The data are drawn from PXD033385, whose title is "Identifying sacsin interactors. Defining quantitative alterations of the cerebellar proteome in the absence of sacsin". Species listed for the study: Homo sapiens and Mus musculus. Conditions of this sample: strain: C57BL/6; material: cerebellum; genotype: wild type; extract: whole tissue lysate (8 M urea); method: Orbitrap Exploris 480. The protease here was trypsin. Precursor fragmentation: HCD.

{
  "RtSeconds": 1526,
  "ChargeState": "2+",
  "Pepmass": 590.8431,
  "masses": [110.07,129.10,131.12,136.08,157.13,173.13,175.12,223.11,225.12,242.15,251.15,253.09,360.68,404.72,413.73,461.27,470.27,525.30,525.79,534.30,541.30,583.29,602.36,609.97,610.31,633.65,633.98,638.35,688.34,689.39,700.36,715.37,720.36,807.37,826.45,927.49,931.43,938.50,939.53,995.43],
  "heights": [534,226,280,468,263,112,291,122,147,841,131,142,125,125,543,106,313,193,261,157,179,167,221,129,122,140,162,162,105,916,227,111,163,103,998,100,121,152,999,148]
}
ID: IQLHSSQVLR (0.99)
Monoisotopic mass: 1179.6724 Da
Error: -0.6 ppm
Share of listed intensity explained: 63%
Backbone bonds with an ion: 6 of 9
Measured neutral mass: 1179.672 Da
Assignments: {"y1": 175.12, "y5": 602.36, "y6": 689.39, "y7": 826.45, "y7++": 413.73, "y8": 939.53, "y8++": 470.27, "y9++": 534.30, "b2": 242.15, "y7-H2O++": 404.72, "y8-H2O++": 461.27, "y9-H2O++": 525.30, "y9-NH3++": 525.79, "b2-NH3": 225.12, "LH internal": 251.15, "imm H": 110.07}